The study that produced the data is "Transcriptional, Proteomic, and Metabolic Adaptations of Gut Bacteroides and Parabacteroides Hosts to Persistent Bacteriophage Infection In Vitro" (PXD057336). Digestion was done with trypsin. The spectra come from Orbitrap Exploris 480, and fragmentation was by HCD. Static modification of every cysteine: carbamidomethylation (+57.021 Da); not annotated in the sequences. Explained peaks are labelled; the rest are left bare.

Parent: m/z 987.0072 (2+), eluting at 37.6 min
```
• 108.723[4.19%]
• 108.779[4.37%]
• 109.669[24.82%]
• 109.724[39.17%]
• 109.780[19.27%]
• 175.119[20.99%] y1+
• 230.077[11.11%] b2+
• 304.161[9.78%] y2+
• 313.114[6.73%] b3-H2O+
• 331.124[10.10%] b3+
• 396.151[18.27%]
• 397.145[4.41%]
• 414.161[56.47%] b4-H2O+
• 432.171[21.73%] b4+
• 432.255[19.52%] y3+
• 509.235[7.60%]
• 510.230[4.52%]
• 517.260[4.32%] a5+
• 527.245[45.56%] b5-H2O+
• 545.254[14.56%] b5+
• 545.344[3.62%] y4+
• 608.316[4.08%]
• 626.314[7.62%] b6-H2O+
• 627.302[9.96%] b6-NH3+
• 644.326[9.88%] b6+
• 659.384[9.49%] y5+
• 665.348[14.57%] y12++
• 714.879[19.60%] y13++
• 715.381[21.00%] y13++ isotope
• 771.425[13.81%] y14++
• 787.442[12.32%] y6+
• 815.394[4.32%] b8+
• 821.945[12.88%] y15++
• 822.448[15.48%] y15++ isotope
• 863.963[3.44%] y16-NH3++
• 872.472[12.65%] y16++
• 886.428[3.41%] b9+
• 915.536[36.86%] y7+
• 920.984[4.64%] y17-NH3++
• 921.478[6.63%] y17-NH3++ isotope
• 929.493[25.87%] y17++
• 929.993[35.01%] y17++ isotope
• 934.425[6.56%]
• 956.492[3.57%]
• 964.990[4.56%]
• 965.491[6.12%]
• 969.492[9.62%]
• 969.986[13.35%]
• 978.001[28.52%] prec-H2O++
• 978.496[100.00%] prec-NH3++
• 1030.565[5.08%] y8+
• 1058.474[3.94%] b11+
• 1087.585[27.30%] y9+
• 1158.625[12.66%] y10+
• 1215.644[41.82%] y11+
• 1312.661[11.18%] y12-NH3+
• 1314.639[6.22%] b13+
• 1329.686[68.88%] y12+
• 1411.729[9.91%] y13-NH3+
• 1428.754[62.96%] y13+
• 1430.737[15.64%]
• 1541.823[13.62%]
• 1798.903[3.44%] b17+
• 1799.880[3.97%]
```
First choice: DNTTIVNGAGDKQNIKER (secure)
PTMs: none
Error: +1.2 ppm
Explained intensity: 81%
Bonds covered: 17 of 17
From protein: Chaperonin GroEL (groL, A0A139LU47)
Location: 328-345
Organism: Bacteroides intestinalis
Observed mass: 1972.000 Da